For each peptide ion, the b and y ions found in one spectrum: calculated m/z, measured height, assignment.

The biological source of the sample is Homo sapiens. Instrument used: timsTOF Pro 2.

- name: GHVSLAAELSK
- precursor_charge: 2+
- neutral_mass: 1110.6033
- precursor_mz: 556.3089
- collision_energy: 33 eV
|Peak m/z|I(rel)|assignment|
|:---|:---|:---|
|195.088|90.5|b2|
|234.145|100.0|y2|
|294.156|94.3|b3|
|347.229|73.3|y3|
|381.188|83.8|b4|
|547.309|35.2|y5|
|565.309|31.4|b6|
|618.346|78.1|y6|
|636.346|44.8|b7|
|731.430|66.7|y7|
|765.389|45.7|b8|
|818.462|38.1|y8|
|917.530|62.8|y9|

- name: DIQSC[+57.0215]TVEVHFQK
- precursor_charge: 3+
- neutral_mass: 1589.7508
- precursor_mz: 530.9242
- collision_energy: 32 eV
|Peak m/z|I(rel)|assignment|
|:---|:---|:---|
|229.118|23.6|b2|
|422.240|46.5|y3|
|494.267|22.8|y8++|
|559.299|47.2|y4|
|574.282|100.0|y9++|
|658.367|58.3|y5|
|787.410|29.9|y6|
|886.478|19.7|y7|
|987.526|37.8|y8|
|1234.589|29.9|y10|

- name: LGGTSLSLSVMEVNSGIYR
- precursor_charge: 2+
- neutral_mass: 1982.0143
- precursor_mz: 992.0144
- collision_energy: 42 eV
|Peak m/z|I(rel)|assignment|
|:---|:---|:---|
|329.182|57.0|b4|
|338.182|57.9|y2|
|416.214|51.8|b5|
|529.298|18.4|b6|
|595.320|44.7|y5|
|616.330|43.0|b7|
|709.363|100.0|y6|
|729.414|56.2|b8|
|808.431|73.7|y7|
|816.446|20.2|b9|
|915.515|71.0|b10|
|937.474|15.8|y8|
|1068.514|66.7|y9|
|1167.583|47.4|y10|
|1175.598|37.7|b12|
|1254.615|58.8|y11|
|1274.666|39.5|b13|
|1367.699|43.0|y12|
|1454.731|50.0|y13|

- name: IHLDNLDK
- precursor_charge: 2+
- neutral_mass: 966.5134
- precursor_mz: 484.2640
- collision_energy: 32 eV
|Peak m/z|I(rel)|assignment|
|:---|:---|:---|
|251.150|100.0|b2|
|364.234|55.1|b3|
|375.224|85.1|y3|
|479.261|15.7|b4|
|489.267|47.2|y4|
|593.304|52.7|b5|
|604.294|61.4|y5|
|717.378|36.2|y6|
|821.415|18.9|b7|
|854.437|54.3|y7|

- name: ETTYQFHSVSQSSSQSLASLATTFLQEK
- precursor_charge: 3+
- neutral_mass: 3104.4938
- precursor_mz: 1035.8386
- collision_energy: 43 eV
|Peak m/z|I(rel)|assignment|
|:---|:---|:---|
|231.098|98.7|b2|
|276.155|100.0|y2|
|404.214|63.8|y3|
|517.298|57.5|y4|
|604.830|56.2|y11++|
|704.888|83.7|y13++|
|765.414|11.2|y6|
|849.374|72.5|b15++|
|866.462|68.8|y7|
|892.890|78.8|b16++|
|907.394|92.5|b7|
|937.499|33.7|y8|
|963.494|81.2|y18++|
|984.950|98.7|b18++|
|1050.583|11.2|y9|
|1093.495|56.2|b9|
|1120.527|65.0|b21++|
|1137.615|15.0|y10|
|1208.652|45.0|y11|
|1308.585|57.5|b11|
|1408.768|33.7|y13|
|1569.682|13.7|b14|